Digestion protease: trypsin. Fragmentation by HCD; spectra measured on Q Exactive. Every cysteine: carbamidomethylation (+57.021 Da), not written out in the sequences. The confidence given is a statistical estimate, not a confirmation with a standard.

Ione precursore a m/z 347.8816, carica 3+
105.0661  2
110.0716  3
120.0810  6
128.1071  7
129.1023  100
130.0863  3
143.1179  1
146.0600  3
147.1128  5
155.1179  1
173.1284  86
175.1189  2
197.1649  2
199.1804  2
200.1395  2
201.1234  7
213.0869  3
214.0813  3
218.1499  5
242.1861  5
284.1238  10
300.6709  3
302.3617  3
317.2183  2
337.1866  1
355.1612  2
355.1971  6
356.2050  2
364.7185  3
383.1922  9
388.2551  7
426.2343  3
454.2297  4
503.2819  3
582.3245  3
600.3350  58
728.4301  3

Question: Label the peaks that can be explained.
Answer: 147.1128 -> y1 +K, 218.1499 -> y2 +A, 317.2183 -> y3 +V, 388.2551 -> y4 +A, 503.2819 -> y5 +D, 600.3350 -> y6 +P, 300.6709 -> y6^2, 728.4301 -> y7 +K, 364.7185 -> y7^2, 201.1234 -> b2 +SI, 129.1023 -> y1-18, 130.0863 -> y1-17, 200.1395 -> y2-18, 582.3245 -> y6-18, 356.2050 -> y7-17^2, 173.1284 -> a2, 213.0869 -> internal-PD, 242.1861 -> internal-IK, 284.1238 -> internal-PDA, 383.1922 -> internal-PDAV, 454.2297 -> internal-PDAVA

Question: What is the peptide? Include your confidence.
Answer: SIIKPDAVAK
Match confidence: high

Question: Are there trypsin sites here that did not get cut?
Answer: Count: 0.

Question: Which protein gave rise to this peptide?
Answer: Nucleoside diphosphate kinase (ndk, Q5ZV92), residues 8 to 17.

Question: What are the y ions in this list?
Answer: y1, y2, y3, y4, y5, y6 and y7.